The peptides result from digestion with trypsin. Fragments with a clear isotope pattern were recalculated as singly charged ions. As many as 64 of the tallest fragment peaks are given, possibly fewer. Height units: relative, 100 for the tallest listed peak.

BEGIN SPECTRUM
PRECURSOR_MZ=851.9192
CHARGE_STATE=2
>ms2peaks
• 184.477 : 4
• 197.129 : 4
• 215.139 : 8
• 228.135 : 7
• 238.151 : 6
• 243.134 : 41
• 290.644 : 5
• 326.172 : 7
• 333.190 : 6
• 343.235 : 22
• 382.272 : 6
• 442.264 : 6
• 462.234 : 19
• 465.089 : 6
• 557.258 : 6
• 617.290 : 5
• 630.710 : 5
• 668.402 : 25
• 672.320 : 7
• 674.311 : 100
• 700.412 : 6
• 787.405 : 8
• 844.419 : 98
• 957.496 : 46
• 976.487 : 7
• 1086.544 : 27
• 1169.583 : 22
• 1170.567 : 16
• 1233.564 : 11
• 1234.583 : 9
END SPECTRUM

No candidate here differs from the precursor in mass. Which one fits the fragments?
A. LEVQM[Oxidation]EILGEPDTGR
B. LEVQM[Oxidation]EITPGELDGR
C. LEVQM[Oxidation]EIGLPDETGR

Answer: C
How many b and y ions match? 8 for A, 6 for B and 10 for C.

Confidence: 99%
Fragment annotation: 674.311 y6 | 844.419 y8 | 957.496 y9 | 243.134 b2 | 1086.544 y10 | 1169.583 y11-CH4SO | 462.234 y4 | 1233.564 y11 | 215.139 a2 | 787.405 y7 | 326.172 LPD internal | 672.320 y12-H2O^2 | 228.135 VQ internal | 333.190 y3 | 617.290 b5